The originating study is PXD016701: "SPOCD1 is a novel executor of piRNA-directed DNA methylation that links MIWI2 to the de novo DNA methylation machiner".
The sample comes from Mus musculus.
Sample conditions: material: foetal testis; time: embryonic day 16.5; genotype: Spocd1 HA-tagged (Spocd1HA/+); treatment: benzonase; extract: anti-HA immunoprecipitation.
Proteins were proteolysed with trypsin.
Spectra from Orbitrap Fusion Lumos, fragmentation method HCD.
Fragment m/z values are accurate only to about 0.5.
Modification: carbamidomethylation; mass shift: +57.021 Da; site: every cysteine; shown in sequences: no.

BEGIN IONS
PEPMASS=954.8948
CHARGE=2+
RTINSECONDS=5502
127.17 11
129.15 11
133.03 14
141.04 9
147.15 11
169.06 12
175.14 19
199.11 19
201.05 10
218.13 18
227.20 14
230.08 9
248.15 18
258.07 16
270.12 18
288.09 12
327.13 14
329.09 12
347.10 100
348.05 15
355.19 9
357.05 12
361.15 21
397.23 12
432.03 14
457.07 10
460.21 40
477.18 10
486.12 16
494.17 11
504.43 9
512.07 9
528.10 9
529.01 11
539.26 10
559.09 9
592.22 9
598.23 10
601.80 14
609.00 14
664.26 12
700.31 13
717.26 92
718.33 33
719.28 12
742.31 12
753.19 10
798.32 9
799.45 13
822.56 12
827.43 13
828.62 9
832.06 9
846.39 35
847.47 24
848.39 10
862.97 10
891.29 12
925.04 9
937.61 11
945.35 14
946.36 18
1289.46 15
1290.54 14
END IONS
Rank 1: CGELCSPCVEPCVWR
Probability correct: 0.99
Explained intensity: 47% | Bond coverage: 8 of 14 | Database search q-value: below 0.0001 | From protein: NFX1-type zinc finger-containing protein 1 (Znfx1, Q8R151) | Position in protein: 1495-1509
Peak annotations: 133.03 (a1+); 175.14 (y1+); 218.13 (b2+); 329.09 (b3-H2O+); 347.10 (b3+); 361.15 (y2+); 432.03 (a4+); 460.21 (y3+ or b4+); 592.22 (a5+); 601.80 (y9++); 700.31 (y5-NH3+); 717.26 (y5+); 718.33 (y5+ isotope); 846.39 (y6+); 847.47 (y6+ isotope); 945.35 (y7+); 1289.46 (y10+ or b11+)